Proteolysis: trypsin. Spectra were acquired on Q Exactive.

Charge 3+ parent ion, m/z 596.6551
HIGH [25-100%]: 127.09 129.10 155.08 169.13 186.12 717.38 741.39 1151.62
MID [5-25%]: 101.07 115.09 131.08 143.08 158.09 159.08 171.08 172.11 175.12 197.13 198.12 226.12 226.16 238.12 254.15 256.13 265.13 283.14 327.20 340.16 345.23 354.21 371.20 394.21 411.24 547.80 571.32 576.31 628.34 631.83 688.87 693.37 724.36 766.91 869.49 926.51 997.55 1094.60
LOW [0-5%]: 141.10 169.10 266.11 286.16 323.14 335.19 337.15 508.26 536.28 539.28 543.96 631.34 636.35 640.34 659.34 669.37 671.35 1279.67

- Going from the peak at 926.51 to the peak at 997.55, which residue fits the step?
  For a gap of 71.04, the match is alanine (A), with residue mass 71.04.

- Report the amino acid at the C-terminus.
  Arginine (R)

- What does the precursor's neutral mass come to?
  The neutral mass is 1786.943 Da, from (m/z − 1.00728) × 3.

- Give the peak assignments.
  - 175.12: y(1) +R
- 345.23: y(3) +GL
- 571.32: y(5) +PE
- 286.16: y(5)(2+)
- 628.34: y(6) +G
- 741.39: y(7) +P(ox)
- 371.20: y(7)(2+)
- 869.49: y(8) +K
- 926.51: y(9) +G
- 997.55: y(10) +A
- 1094.60: y(11) +P
- 547.80: y(11)(2+)
- 1151.62: y(12) +G
- 576.31: y(12)(2+)
- 1279.67: y(13) +Q
- 640.34: y(13)(2+)
- 688.87: y(14)(2+) +P
- 717.38: y(15)(2+) +G
- 766.91: y(16)(2+) +V
- 543.96: y(17)(3+) +P
- 159.08: b(2) +TG
- 256.13: b(3) +P
- 158.09: y(1)-17
- 724.36: y(7)-17
- 539.28: y(11)-17(2+)
- 631.34: y(13)-18(2+)
- 631.83: y(13)-17(2+)
- 238.12: b(3)-18
- 394.21: b(5)-18
- 131.08: a(2)
- 127.09: int. GP-28
- 141.10: int. PA-28
- 143.08: int. P(ox)G-28
- 155.08: int. GP
- 169.10: int. PA
- 169.13: int. PV-28
- 171.08: int. P(ox)G
- 186.12: int. GK
- 197.13: int. PV
- 198.12: int. PQ-28
- 226.12: int. PQ
- 254.15: int. GPV
- 283.14: int. GPQ
- 340.16: int. GPQG
- 354.21: int. PAGK
- 508.26: int. PQGPAG
- 536.28: int. PVGPQG
- 101.07: Q immonium

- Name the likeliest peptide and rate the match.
  * TGPVGPQGPAGKP(ox)GPEGLR, probability 0.90